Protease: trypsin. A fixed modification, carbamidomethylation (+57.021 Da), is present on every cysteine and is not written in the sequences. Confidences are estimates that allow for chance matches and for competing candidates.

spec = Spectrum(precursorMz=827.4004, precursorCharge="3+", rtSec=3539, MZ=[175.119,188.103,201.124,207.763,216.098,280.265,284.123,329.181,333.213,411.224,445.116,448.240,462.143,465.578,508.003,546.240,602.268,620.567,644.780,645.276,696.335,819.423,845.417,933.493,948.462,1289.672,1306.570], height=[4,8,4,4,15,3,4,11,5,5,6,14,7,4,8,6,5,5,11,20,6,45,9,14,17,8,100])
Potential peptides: {"NTLLHEHWCDLLEANSVDSVK": "highly likely, 90%"}
Mods: only the fixed ones; Theoretical neutral mass: 2479.1802 Da; Precursor error: -0.3 ppm; Explained intensity: 77%; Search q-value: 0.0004; Order not fixed by the main ion series: N1-T2, L4-H7, W8-C9, A14-V17, S19-K21
Peak assignments: a2 (188.103); b2 (216.098); b3 (329.181); y3 (333.213); y4 (448.240); int WCD (462.143); b10-18^2 (644.780); b10-17^2 (645.276); y8 (819.423); b7 (845.417); y9 (948.462); y12 (1289.672); b10 (1306.570)